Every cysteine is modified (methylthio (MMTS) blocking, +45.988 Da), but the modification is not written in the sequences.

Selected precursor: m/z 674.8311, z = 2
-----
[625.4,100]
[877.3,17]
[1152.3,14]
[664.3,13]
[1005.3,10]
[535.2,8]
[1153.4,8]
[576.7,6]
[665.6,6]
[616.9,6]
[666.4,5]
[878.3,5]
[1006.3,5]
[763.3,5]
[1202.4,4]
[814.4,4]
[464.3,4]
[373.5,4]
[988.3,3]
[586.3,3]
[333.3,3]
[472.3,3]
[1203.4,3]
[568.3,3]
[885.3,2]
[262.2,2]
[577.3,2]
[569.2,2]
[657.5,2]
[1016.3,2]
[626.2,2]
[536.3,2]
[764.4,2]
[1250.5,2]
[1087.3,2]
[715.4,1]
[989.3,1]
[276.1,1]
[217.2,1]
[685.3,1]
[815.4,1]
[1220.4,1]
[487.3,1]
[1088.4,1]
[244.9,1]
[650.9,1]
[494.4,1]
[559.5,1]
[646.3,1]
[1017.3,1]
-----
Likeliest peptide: VPFQNVEAMADK [99%]
Formula: C59H93N15O19S
Calculated mass: 1347.6493 Da
Bonds covered: 11 of 11
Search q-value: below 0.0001
Protein match: Imaginal disc growth factor (BEMITA_LOCUS10150, A0A8K1P8G4)
Taxon: Bemisia tabaci
Measured neutral mass: 1347.648 Da
Interpreted peaks:
-----
[625.4,100] "y11^2"
[877.3,17] "y8"
[1152.3,14] "y10"
[664.3,13] "y6"
[1005.3,10] "y9"
[535.2,8] "y5"
[1153.4,8] "y10 iso1"
[576.7,6] "y10^2"
[665.6,6] "?"
[616.9,6] "?"
[666.4,5] "?"
[878.3,5] "y8 iso1"
[1006.3,5] "y9 iso1"
[763.3,5] "y7"
[1202.4,4] "b11"
[814.4,4] "b7"
[464.3,4] "y4"
[373.5,4] "?"
[988.3,3] "?"
[586.3,3] "b5"
[333.3,3] "y3"
[472.3,3] "b4"
[1203.4,3] "b11 iso1"
[568.3,3] "b5-18"
[885.3,2] "b8"
[262.2,2] "y2"
[577.3,2] "?"
[569.2,2] "?"
[657.5,2] "?"
[1016.3,2] "?"
[626.2,2] "?"
[536.3,2] "y5 iso1"
[764.4,2] "y7 iso1"
[1250.5,2] "?"
[1087.3,2] "?"
[715.4,1] "?"
[989.3,1] "?"
[276.1,1] "?"
[217.2,1] "?"
[685.3,1] "?"
[815.4,1] "b7 iso1"
[1220.4,1] "?"
[487.3,1] "?"
[1088.4,1] "?"
[244.9,1] "?"
[650.9,1] "?"
[494.4,1] "?"
[559.5,1] "?"
[646.3,1] "?"
[1017.3,1] "?"
-----

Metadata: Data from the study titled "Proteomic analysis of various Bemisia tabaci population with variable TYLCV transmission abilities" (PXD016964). This one is from Bemisia tabaci. Sample details: material: whole adult insects; medium: cotton seedlings. Cleaved with trypsin. Instrument: LTQ Orbitrap Velos. Fragment tolerance: 0.5 m/z.